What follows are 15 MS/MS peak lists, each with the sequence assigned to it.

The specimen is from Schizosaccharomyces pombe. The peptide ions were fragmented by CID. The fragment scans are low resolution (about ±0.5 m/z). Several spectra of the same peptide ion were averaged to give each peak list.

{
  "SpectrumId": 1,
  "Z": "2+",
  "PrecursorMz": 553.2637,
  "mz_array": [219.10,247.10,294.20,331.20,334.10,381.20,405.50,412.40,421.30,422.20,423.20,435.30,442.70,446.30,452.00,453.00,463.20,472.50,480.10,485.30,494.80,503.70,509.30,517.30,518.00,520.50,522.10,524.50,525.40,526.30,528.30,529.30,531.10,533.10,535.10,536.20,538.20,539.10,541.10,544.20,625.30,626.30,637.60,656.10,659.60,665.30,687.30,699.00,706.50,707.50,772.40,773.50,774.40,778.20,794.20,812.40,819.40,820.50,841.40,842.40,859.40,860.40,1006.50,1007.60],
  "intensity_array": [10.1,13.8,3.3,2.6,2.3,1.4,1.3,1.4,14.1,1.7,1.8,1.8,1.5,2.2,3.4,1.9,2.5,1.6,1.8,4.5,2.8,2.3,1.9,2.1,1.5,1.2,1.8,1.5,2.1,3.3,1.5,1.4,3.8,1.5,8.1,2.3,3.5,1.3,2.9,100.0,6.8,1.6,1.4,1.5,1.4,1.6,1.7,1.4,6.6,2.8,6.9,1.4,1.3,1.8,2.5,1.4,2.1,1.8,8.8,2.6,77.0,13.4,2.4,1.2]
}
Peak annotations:
- 219.10: a2
- 247.10: b2
- 294.20: y2
- 334.10: b3
- 421.30: y7-18^2
- 463.20: b4-18
- 503.70: y8^2
- 538.20: y4
- 539.10: y4 iso1
- 544.20: precursor-18^2
- 625.30: y5
- 626.30: y5 iso1
- 772.40: y6
- 773.50: y6 iso1
- 841.40: y7-18
- 859.40: y7
- 860.40: y7 iso1
- 1006.50: y8
- 1007.60: y8 iso1
Putative IDs:
- VFSFSDEFK (secure, 99%)

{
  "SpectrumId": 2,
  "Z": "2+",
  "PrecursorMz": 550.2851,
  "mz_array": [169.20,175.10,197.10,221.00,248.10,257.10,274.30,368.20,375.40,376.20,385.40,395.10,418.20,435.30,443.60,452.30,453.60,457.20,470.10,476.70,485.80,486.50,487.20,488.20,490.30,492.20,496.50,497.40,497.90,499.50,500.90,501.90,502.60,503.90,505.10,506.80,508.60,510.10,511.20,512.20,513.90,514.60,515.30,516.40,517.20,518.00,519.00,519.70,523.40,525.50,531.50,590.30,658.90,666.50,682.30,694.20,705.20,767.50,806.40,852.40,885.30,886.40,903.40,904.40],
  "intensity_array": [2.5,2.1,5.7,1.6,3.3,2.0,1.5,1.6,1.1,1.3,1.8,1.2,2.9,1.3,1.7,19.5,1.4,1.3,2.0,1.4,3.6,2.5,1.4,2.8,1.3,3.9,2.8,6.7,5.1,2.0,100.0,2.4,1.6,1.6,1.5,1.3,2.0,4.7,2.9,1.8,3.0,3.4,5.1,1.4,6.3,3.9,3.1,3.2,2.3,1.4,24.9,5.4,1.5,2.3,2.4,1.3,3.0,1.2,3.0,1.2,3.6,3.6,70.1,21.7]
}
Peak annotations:
- 169.20: a2
- 197.10: b2
- 248.10: y2
- 418.20: y4
- 452.30: y9^2
- 492.20: b5-18
- 500.90: y10^2
- 510.10: b5
- 515.30: y5-18
- 516.40: y5-18 iso1
- 590.30: y6
- 682.30: b7
- 705.20: y7
- 806.40: y8
- 885.30: y9-18
- 903.40: y9
- 904.40: y9 iso1
Putative IDs:
- VPPTDGDGITK (secure, 99%)

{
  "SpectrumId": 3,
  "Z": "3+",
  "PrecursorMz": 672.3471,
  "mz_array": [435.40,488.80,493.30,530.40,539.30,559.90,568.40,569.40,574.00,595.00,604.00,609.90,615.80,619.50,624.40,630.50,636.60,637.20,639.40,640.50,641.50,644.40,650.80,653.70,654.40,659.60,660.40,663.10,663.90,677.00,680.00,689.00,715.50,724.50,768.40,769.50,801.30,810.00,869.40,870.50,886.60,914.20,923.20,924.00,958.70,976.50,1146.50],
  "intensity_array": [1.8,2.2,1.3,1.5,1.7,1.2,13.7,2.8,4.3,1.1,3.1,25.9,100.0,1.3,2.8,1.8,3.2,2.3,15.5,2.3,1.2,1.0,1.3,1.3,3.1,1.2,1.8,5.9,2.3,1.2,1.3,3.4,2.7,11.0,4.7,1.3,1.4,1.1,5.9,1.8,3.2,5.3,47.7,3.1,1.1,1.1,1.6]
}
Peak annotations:
- 568.40: y5
- 569.40: y5 iso1
- 574.00: b10^2
- 609.90: y16-18^3
- 615.80: y16^3
- 624.40: b11^2
- 639.40: y6
- 640.50: y6 iso1
- 663.10: b6
- 663.90: b6 iso1
- 689.00: b12^2
- 715.50: b13-18^2
- 724.50: b13^2
- 768.40: y7
- 769.50: y7 iso1
- 869.40: y8
- 870.50: y8 iso1
- 886.60: b16^2
- 923.20: y16^2
Putative IDs:
- VAPEEHPC(cam)LLTEAPLNPK (secure, 99%)

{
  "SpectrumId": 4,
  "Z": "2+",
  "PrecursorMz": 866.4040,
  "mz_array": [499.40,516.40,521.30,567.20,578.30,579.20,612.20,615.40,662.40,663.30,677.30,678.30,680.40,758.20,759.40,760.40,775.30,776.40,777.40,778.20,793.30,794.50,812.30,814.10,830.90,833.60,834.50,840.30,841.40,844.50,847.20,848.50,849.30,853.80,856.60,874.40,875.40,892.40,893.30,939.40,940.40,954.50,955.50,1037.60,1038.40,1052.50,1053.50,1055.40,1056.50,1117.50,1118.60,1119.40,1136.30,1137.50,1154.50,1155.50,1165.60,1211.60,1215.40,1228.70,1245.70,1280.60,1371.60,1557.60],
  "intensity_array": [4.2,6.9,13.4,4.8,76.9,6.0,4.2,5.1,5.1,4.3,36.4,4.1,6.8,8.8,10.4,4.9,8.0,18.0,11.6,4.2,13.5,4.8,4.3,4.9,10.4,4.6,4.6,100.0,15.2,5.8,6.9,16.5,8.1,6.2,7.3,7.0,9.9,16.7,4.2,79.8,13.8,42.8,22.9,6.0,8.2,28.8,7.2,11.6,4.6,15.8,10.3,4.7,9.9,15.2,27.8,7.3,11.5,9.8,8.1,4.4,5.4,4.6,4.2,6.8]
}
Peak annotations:
- 521.30: y4
- 567.20: b5
- 578.30: y5
- 579.20: y5 iso1
- 677.30: y6
- 678.30: y6 iso1
- 680.40: b6
- 775.30: b7-18
- 793.30: b7
- 840.30: y7
- 841.40: y7 iso1
- 874.40: b8-18
- 875.40: b8-17
- 892.40: b8
- 893.30: b8 iso1
- 939.40: y8
- 940.40: y8 iso1
- 1037.60: b9-18
- 1038.40: b9-17
- 1052.50: y9
- 1053.50: y9 iso1
- 1055.40: b9
- 1056.50: b9 iso1
- 1137.50: b10-17
- 1154.50: b10
- 1155.50: b10 iso1
- 1165.60: y10
- 1211.60: b11
- 1280.60: y11
- 1371.60: b12
- 1557.60: b14
Putative IDs:
- YSNSDLIVYVGC(cam)GER (secure, 99%)

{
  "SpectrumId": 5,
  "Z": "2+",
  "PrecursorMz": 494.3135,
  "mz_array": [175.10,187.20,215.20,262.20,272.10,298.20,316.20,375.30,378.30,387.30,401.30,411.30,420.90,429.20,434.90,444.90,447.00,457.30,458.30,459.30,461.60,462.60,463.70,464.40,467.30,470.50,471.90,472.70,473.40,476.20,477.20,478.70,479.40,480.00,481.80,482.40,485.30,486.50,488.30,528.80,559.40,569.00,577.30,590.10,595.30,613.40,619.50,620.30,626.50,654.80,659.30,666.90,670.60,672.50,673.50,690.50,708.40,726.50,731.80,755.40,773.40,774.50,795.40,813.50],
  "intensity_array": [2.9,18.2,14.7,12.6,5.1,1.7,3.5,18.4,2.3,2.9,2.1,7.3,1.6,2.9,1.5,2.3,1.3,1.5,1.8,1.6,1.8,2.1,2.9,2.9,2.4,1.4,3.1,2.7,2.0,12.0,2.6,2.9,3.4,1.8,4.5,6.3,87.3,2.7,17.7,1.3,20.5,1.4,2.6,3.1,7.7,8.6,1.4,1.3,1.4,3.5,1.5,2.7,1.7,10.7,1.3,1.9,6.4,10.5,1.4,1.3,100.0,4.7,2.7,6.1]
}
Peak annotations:
- 175.10: y1
- 187.20: a2
- 215.20: b2
- 262.20: y2
- 316.20: b3
- 375.30: y3
- 387.30: y7^2
- 401.30: a4
- 411.30: b4-18
- 429.20: b4
- 482.40: b5-18
- 485.30: precursor-18^2
- 488.30: y4
- 559.40: y5
- 613.40: b6
- 672.50: y6
- 673.50: y6 iso1
- 708.40: b7-18
- 726.50: b7
- 773.40: y7
- 774.50: y7 iso1
- 813.50: b8
Putative IDs:
- TITLALISR (secure, 99%)

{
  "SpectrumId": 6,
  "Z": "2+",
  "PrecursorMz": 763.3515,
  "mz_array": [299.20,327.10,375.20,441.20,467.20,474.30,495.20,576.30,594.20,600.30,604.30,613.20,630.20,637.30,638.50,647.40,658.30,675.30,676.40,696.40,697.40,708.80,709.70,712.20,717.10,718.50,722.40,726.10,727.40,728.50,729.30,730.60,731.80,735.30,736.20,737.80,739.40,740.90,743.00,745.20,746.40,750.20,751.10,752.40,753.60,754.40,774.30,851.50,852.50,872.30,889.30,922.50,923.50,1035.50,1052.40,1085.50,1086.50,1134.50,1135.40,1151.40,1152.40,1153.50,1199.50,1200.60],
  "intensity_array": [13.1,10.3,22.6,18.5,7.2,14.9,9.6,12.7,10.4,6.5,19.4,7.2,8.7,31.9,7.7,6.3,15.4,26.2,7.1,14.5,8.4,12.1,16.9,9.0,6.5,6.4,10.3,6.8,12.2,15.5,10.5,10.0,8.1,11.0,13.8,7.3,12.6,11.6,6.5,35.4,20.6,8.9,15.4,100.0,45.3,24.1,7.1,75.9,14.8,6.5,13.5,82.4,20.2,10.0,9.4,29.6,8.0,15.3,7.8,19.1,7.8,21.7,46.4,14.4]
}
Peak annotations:
- 299.20: a2
- 327.10: b2
- 375.20: y3
- 441.20: b3
- 474.30: y4
- 576.30: a4
- 600.30: y10^2
- 604.30: b4
- 637.30: y5
- 647.40: a5
- 658.30: b5-17
- 675.30: b5
- 676.40: b5 iso1
- 752.40: y6
- 753.60: y6 iso1
- 774.30: b6
- 851.50: y7
- 852.50: y7 iso1
- 872.30: b7-17
- 889.30: b7
- 922.50: y8
- 923.50: y8 iso1
- 1035.50: b8-17
- 1052.40: b8
- 1085.50: y9
- 1086.50: y9 iso1
- 1134.50: b9-17
- 1135.40: b9-17 iso1
- 1151.40: b9
- 1152.40: b9 iso1
- 1199.50: y10
- 1200.60: y10 iso1
Putative IDs:
- YYNYAVDYVNNK (secure, 99%)

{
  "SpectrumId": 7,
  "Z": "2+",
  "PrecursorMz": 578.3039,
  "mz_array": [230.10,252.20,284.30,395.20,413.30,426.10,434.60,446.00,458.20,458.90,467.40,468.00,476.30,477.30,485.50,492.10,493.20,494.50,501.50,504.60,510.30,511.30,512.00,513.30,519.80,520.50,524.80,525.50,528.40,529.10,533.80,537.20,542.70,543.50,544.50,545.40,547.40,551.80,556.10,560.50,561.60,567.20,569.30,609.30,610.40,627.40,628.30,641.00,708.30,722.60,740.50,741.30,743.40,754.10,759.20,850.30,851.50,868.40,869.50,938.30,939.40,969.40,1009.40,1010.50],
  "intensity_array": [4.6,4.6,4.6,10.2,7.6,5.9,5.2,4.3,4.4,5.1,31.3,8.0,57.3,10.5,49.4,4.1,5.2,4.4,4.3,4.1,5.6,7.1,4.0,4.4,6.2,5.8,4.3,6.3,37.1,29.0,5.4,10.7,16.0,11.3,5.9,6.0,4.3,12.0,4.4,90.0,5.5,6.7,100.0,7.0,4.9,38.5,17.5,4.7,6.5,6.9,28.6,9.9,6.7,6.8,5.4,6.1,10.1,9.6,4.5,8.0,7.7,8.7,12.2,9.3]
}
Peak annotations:
- 284.30: y2
- 395.20: y3-18
- 413.30: y3
- 476.30: y8-18^2
- 485.50: y8^2
- 528.40: y4
- 529.10: b5
- 569.30: precursor-18^2
- 609.30: y5-18
- 627.40: y5
- 740.50: y6
- 743.40: b7
- 850.30: y7-18
- 851.50: y7-17
- 868.40: y7
- 869.50: y7 iso1
- 969.40: y8
- 1009.40: b9
- 1010.50: b9 iso1
Putative IDs:
- VSTQIVDEHK (secure, 99%)

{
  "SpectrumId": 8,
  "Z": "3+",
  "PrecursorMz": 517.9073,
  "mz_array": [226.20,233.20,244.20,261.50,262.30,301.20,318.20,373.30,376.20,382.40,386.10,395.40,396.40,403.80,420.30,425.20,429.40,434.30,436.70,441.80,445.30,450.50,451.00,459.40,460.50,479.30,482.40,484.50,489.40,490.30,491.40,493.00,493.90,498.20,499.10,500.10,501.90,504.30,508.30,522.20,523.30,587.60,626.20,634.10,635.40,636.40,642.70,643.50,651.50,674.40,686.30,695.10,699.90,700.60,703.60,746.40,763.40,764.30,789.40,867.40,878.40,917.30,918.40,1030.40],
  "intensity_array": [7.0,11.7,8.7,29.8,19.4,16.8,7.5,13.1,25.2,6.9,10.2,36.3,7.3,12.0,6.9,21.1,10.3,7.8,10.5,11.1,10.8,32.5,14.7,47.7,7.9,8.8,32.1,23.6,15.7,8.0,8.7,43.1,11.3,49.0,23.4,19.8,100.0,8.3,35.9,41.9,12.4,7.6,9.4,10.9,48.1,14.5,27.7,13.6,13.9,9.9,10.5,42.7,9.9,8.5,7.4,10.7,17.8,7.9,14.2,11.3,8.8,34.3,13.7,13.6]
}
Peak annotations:
- 244.20: y2-18
- 318.20: y5^2
- 382.40: y6^2
- 395.40: b7^2
- 425.20: y3
- 459.40: b8^2
- 498.20: b4-18
- 504.30: y4-18
- 522.20: y4
- 523.30: y4 iso1
- 587.60: y10^2
- 635.40: y5
- 636.40: y5 iso1
- 651.50: y11^2
- 674.40: b6
- 695.10: y12^2
- 703.60: b12^2
- 763.40: y6
- 764.30: y6 iso1
- 789.40: b7
- 878.40: y7
- 917.30: b8
- 918.40: b8 iso1
- 1030.40: b9
Putative IDs:
- YSQHSADQLPYDK (secure, 99%)

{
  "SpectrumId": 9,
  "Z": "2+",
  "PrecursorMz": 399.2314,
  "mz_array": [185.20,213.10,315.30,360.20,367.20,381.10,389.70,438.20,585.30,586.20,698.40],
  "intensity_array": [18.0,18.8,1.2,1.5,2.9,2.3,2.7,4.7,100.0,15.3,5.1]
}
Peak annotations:
- 185.20: a2
- 213.10: b2
- 360.20: b3
- 367.20: y3
- 438.20: y4
- 585.30: y5
- 586.20: y5 iso1
- 698.40: y6
Putative IDs:
- VLFAGYK (secure, 99%)

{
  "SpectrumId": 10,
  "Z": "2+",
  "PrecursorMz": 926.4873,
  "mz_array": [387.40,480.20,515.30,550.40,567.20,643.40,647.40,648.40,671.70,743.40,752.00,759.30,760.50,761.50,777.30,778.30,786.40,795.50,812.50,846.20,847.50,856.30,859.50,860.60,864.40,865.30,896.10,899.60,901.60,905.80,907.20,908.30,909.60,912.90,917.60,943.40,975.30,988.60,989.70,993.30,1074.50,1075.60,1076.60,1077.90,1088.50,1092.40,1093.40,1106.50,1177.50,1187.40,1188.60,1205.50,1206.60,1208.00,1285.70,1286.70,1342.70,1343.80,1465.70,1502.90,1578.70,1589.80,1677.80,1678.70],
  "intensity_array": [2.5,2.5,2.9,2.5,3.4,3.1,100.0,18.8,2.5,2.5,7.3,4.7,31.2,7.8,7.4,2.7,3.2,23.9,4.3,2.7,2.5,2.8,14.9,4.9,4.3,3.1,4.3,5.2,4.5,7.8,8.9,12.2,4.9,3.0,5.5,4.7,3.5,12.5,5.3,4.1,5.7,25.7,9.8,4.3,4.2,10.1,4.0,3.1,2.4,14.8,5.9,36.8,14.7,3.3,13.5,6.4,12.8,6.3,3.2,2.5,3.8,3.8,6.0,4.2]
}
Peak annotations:
- 550.40: y4
- 567.20: b5
- 643.40: y11^2
- 647.40: y5
- 648.40: y5 iso1
- 743.40: y6-17
- 752.00: y13^2
- 759.30: b7-18
- 760.50: y6
- 761.50: y6 iso1
- 777.30: b7
- 778.30: b7 iso1
- 795.50: y14^2
- 859.50: y7
- 860.60: y7 iso1
- 864.40: b8
- 917.60: precursor-18^2
- 975.30: b9-18
- 988.60: y8
- 989.70: y8 iso1
- 993.30: b9
- 1074.50: b10-18
- 1075.60: y9
- 1076.60: y9 iso1
- 1092.40: b10
- 1093.40: b10 iso1
- 1177.50: a11
- 1187.40: b11-18
- 1205.50: b11
- 1206.60: b11 iso1
- 1285.70: y11
- 1286.70: y11 iso1
- 1342.70: y12
- 1343.80: y12 iso1
- 1465.70: b13
- 1502.90: y13
- 1578.70: b14
- 1589.80: y14
- 1677.80: b15
- 1678.70: b15 iso1
Putative IDs:
- YVSC(cam)GPISEVLPYLVR (secure, 99%)

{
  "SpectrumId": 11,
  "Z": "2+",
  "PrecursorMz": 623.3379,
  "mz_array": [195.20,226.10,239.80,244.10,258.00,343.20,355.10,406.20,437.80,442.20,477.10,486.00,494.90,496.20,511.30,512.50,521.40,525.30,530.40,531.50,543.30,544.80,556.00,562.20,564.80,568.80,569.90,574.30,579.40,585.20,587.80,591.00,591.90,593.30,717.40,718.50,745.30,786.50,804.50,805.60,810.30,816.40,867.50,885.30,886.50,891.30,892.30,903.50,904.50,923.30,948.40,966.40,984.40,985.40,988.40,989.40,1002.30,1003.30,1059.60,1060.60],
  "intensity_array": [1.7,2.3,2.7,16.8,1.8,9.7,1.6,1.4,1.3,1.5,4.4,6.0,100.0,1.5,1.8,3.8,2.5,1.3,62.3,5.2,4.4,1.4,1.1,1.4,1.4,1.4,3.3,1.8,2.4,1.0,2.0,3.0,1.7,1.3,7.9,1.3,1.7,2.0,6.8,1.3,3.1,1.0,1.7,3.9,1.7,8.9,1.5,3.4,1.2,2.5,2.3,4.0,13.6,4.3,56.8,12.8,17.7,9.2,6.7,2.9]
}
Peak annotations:
- 226.10: y2-18
- 244.10: y2
- 343.20: y3
- 494.90: y10^2
- 530.40: y11^2
- 543.30: y5
- 717.40: y7
- 718.50: y7 iso1
- 885.30: b10-18
- 891.30: y9
- 892.30: y9 iso1
- 903.50: b10
- 904.50: b10 iso1
- 984.40: b11-18
- 985.40: b11-18 iso1
- 988.40: y10
- 989.40: y10 iso1
- 1002.30: b11
- 1003.30: b11 iso1
- 1059.60: y11
- 1060.60: y11 iso1
Putative IDs:
- VSAPSSSSTVVPK (secure, 99%)

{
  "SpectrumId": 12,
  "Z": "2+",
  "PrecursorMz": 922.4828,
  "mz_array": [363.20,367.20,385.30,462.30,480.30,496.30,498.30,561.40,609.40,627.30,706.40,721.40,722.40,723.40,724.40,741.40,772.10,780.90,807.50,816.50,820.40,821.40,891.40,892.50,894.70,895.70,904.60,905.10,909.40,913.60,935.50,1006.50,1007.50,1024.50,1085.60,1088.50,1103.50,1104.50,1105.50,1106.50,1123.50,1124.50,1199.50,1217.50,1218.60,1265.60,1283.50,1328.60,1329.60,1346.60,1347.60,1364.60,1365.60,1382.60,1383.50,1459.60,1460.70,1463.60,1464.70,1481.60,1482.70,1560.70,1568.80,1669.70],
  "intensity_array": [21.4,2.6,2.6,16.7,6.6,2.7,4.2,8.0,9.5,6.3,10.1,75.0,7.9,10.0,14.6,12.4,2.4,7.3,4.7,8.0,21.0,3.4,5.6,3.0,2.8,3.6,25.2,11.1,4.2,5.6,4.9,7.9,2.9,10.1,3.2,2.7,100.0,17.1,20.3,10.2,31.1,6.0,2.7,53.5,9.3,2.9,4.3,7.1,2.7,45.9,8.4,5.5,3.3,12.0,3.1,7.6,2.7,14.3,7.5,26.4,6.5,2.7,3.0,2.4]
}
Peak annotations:
- 363.20: y3
- 367.20: b4-18
- 385.30: b4
- 462.30: y4
- 480.30: b5-18
- 498.30: b5
- 561.40: y5
- 609.40: b6-18 or y11^2
- 627.30: b6
- 721.40: y6
- 722.40: y6 iso1
- 723.40: b7-18
- 724.40: b7-17
- 741.40: b7
- 780.90: y14^2
- 816.50: y15^2
- 820.40: y7
- 891.40: b9-18
- 909.40: b9
- 913.60: precursor-18^2
- 935.50: y8
- 1024.50: b10
- 1085.60: y10-18
- 1103.50: y10
- 1104.50: y10 iso1
- 1105.50: b11-18
- 1123.50: b11
- 1124.50: b11 iso1
- 1199.50: y11-18
- 1217.50: y11
- 1218.60: y11 iso1
- 1265.60: b12-18
- 1283.50: b12
- 1328.60: y12-18
- 1346.60: y12
- 1347.60: y12 iso1
- 1364.60: b13-18
- 1382.60: b13
- 1383.50: b13 iso1
- 1459.60: y13
- 1460.70: y13 iso1
- 1463.60: b14-18
- 1481.60: b14
- 1482.70: b14 iso1
- 1560.70: y14
- 1568.80: b15
- 1669.70: b16
Putative IDs:
- VIATIENPADVC(cam)VVSTR (secure, 99%)

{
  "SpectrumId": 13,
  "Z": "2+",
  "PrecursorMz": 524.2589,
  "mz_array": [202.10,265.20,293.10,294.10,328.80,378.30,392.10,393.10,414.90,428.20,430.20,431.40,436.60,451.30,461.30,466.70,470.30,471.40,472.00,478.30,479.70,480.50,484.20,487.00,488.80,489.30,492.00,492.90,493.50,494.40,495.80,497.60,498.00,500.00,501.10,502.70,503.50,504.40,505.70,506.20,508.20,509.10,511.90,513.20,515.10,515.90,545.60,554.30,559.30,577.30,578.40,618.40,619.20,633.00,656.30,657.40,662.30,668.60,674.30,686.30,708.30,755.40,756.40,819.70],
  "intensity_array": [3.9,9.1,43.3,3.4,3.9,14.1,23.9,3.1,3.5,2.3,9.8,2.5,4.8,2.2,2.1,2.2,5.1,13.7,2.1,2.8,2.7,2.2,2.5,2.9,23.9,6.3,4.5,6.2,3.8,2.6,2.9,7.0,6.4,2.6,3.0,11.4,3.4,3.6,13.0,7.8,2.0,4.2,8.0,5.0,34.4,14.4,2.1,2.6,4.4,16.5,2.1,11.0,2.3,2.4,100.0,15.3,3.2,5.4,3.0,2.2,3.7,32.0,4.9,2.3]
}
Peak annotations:
- 265.20: a2
- 293.10: b2
- 378.30: y7^2
- 392.10: b3
- 393.10: b3 iso1
- 430.20: y4
- 431.40: y4 iso1
- 489.30: b4
- 515.10: precursor-18^2
- 559.30: y5
- 618.40: b5
- 656.30: y6
- 657.40: y6 iso1
- 755.40: y7
- 756.40: y7 iso1
Putative IDs:
- YEVPEPGTR (probable, 95%)

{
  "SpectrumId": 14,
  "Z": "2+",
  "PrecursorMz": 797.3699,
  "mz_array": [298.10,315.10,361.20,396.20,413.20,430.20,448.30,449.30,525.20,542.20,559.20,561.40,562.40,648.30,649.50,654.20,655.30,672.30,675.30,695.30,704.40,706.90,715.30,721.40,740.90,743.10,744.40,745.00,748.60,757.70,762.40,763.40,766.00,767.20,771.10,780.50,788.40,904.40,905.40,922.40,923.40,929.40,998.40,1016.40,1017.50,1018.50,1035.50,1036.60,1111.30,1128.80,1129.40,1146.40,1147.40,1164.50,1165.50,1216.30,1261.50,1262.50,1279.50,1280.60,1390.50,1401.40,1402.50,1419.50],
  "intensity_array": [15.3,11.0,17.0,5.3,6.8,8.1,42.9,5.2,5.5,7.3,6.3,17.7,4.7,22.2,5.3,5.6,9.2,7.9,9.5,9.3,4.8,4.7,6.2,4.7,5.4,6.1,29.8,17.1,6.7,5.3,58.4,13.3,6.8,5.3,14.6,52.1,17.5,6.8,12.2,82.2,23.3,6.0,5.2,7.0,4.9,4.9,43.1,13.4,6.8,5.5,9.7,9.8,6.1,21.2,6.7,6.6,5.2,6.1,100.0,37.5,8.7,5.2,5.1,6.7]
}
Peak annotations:
- 298.10: b2-17
- 315.10: b2
- 361.20: y3
- 413.20: b3-17
- 430.20: b3 or y4-18
- 448.30: y4
- 449.30: y4 iso1
- 542.20: b4-17
- 559.20: b4
- 561.40: y5
- 562.40: y5 iso1
- 648.30: y6
- 654.20: b5-18
- 655.30: b5-17
- 672.30: b5
- 695.30: y12-18^2
- 704.40: y12^2
- 744.40: y7-18
- 762.40: y7
- 763.40: y7 iso1
- 788.40: precursor-18^2
- 904.40: y8-18
- 905.40: y8-17
- 922.40: y8
- 923.40: y8 iso1
- 929.40: b7-17
- 1016.40: b8-17
- 1018.50: y9-17
- 1035.50: y9
- 1036.60: y9 iso1
- 1129.40: b9-17
- 1146.40: b9
- 1147.40: b9 iso1
- 1164.50: y10
- 1165.50: y10 iso1
- 1261.50: y11-18
- 1262.50: y11-17
- 1279.50: y11
- 1280.60: y11 iso1
- 1390.50: y12-17
- 1419.50: b12
Putative IDs:
- WQDELC(cam)NSLSSVR (secure, 99%)

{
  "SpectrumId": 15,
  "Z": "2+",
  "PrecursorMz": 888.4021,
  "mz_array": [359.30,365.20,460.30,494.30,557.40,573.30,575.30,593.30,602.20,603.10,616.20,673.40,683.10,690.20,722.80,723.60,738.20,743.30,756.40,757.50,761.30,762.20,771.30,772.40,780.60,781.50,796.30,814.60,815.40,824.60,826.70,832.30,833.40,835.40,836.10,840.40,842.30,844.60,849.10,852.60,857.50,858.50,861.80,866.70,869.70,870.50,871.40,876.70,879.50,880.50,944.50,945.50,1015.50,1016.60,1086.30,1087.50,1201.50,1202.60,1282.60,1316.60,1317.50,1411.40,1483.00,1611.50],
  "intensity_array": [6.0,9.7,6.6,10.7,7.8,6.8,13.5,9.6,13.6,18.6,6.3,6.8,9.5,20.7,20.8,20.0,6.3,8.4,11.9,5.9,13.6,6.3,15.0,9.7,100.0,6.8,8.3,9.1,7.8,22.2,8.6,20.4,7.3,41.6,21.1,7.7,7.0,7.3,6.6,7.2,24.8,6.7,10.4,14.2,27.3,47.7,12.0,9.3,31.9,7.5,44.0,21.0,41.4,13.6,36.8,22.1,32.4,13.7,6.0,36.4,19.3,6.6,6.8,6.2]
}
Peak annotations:
- 365.20: y3
- 494.30: y4
- 575.30: b5 or y5-18
- 593.30: y5
- 673.40: b6-17
- 690.20: b6
- 722.80: y13^2
- 743.30: b7-18
- 756.40: y6
- 757.50: y6 iso1
- 761.30: b7
- 762.20: b7 iso1
- 771.30: y14-18^2
- 780.60: y14^2
- 832.30: b8
- 833.40: b8 iso1
- 840.40: y7-17
- 857.50: y7
- 858.50: y7 iso1
- 879.50: precursor-18^2
- 944.50: y8
- 945.50: y8 iso1
- 1015.50: y9
- 1016.60: y9 iso1
- 1201.50: y11
- 1202.60: y11 iso1
- 1282.60: b12
- 1316.60: y12
- 1317.50: y12 iso1
Putative IDs:
- TDDKDDAASTYVEAFK (secure, 99%)